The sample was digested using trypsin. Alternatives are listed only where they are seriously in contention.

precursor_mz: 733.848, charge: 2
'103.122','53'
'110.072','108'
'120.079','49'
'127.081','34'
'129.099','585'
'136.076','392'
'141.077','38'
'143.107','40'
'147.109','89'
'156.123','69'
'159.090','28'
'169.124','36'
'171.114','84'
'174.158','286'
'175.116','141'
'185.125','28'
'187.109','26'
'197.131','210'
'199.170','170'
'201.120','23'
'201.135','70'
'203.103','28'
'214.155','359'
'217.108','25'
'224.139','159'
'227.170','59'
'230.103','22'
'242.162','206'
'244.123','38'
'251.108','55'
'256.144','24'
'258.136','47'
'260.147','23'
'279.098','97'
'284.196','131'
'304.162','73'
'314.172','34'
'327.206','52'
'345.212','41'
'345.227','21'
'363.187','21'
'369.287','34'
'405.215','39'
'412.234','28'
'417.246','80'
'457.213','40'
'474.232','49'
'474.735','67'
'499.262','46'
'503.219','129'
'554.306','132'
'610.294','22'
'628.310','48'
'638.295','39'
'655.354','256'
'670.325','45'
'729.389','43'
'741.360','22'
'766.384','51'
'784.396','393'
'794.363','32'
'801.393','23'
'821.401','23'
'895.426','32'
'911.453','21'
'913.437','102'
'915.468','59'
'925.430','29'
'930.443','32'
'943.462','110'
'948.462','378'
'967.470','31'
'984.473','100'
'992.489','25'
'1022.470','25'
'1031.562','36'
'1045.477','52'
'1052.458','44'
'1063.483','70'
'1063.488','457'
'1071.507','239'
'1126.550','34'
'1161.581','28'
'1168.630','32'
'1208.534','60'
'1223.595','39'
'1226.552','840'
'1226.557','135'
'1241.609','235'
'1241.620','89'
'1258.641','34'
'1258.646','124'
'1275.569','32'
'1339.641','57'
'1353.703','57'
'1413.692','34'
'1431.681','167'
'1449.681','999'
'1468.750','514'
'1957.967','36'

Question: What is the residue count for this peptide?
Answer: The peptide has 11 residues.

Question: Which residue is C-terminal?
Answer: R, that is, arginine.

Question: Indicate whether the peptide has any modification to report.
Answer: None.

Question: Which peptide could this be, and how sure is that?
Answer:
1. QLYDYETHLER, probability 99%

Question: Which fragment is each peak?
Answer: imm(H) 110.072 | imm(Y) 136.076 | a2 214.155 | b2-H2O 224.139 | y2 304.162 | b3 405.215 | y3 417.246 | y7^2 474.232 | b4-NH3 503.219 | y4 554.306 | y5 655.354 | y6-H2O 766.384 | y6 784.396 | y9-NH3 1208.534

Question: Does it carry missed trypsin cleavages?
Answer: None were missed.

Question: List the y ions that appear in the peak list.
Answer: y2, y3, y4, y5, y6 and y7.